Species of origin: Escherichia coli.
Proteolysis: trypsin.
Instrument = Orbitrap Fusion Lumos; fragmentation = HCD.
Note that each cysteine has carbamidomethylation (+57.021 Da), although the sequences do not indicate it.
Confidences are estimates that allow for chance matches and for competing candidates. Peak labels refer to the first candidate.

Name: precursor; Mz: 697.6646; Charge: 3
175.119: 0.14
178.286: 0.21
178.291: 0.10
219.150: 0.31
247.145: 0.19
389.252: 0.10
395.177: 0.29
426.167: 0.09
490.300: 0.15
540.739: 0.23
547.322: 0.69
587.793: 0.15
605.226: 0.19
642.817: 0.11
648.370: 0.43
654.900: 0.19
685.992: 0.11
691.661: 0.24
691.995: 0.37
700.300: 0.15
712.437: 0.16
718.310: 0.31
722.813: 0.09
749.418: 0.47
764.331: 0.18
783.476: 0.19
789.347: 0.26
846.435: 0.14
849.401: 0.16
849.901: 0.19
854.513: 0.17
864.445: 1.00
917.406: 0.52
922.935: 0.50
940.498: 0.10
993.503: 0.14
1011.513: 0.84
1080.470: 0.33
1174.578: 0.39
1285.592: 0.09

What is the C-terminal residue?
That is arginine (R).

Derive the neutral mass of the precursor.
Take the m/z, subtract 1.00728, multiply what remains by 3, and you get 2089.972 Da.

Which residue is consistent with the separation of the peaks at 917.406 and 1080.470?
The spacing comes out at 163.064. That corresponds to tyrosine (Y), residue mass 163.063.

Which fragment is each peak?
y1 175.119
y3 389.252
int. YFD 426.167
y4 490.300
y5 547.322
y10 2+ 587.793
b5 605.226
y11-H2O 2+ 642.817
y6 648.370
precursor-H2O 3+ 691.661
precursor-NH3 3+ 691.995
b6-H2O 700.300
b6 718.310
y7 749.418
b7 789.347
y8-H2O 846.435
y8 864.445
b8 917.406
y9-H2O 993.503
y9 1011.513
b9 1080.470
y10 1174.578

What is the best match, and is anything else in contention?
CSVEELAQYFDTTGTTIR (99%)

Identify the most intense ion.
It is y8 at m/z 864.445: the last 8 residues (DTTGTTIR), charge 1+.

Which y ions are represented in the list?
y1, y3, y4, y5, y6, y7, y8, y9 and y10.

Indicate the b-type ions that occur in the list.
b5, b6, b7, b8 and b9.